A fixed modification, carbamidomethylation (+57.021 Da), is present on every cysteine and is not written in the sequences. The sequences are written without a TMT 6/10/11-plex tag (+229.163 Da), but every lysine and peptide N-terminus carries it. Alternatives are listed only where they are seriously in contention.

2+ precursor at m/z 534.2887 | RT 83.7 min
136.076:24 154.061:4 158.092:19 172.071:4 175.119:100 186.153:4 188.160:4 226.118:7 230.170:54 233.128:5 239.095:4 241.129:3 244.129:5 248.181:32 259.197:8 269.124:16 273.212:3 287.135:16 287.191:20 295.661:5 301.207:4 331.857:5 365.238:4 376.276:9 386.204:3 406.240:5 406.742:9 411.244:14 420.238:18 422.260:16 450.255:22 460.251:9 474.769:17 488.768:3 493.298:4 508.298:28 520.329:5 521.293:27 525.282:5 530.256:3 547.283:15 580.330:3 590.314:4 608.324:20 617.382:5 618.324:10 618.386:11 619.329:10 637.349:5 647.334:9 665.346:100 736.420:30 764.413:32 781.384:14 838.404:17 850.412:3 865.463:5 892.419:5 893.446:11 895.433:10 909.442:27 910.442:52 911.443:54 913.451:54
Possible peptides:
- GYASGVER - 0.99
Precursor error: +1.7 ppm
Bonds covered: 7 of 7
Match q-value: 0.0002
Organism: Homo sapiens
Stretches of unproven order: none
Labelled peaks: 175.119 y1, 460.251 y4, 547.283 y5, 618.324 y6, 781.384 y7, 287.191 b1, 450.255 b2, 521.293 b3, 608.324 b4, 665.346 b5, 764.413 b6, 158.092 y1-NH3, 287.135 y2-NH3, 386.204 y3-NH3, 530.256 y5-NH3, 590.314 b4-H2O, 647.334 b5-H2O, 259.197 a1, 422.260 a2, 493.298 a3, 580.330 a4, 637.349 a5, 736.420 a6, 525.282 p-H2O(2+), 226.118 SGV-H2O internal, 244.129 SGV internal, 136.076 imm. Y, 230.170 whole tag

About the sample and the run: The material is from Homo sapiens. Recorded for this sample: material: lung tissue; clinical group: never-smoker lung adenocarcinoma without EGFR or ALK alteration; extract: tryptic peptides, high-pH reversed-phase fraction, global proteome; fraction: 1. Digest: trypsin. Data were collected with HCD fragmentation on Q Exactive.